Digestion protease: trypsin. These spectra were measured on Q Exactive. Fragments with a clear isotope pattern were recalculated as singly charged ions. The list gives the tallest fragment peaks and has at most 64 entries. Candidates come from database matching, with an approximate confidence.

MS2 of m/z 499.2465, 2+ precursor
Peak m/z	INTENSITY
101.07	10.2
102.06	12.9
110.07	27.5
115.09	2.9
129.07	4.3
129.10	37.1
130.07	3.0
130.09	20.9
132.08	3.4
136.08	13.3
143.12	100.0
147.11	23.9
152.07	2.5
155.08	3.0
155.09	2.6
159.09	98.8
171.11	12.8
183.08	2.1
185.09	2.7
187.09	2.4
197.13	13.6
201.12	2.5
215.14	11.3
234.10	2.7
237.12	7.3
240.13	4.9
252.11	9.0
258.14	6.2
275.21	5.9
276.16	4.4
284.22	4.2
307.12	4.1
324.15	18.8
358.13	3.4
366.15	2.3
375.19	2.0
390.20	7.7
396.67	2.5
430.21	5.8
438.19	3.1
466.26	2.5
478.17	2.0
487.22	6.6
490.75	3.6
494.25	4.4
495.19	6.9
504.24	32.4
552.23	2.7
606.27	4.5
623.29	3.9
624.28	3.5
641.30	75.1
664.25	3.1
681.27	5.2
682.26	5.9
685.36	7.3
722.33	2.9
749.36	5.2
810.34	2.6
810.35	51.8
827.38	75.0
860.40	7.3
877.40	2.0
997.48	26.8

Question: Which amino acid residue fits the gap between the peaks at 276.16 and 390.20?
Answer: The residue matching the gap of 114.04 is asparagine (N), residue mass 114.04.

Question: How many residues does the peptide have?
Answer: Number of residues: 8.

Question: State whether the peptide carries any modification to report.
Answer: No, none.

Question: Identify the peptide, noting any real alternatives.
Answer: GIWHNNEK, high

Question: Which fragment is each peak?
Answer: a2 (143.12), immonium W (159.09), y5 (641.30), y6 (827.38), y6-NH3 (810.35), y1-H2O (129.10), y4 (504.24), immonium H (110.07), parent (997.48), y1 (147.11), y1-NH3 (130.09), int(WH) (324.15), immonium E (102.06), b2 (171.11), int(HN) (252.11), y3 (390.20), int(HNNE) (495.19), y4-NH3 (487.22), y2-H2O (258.14), b4 (494.25), y2 (276.16), y5-H2O (623.29), int(NNE) (358.13), int(WHN) (438.19), b6 (722.33), int(WHNN) (552.23), a4 (466.26), int(HNN) (366.15)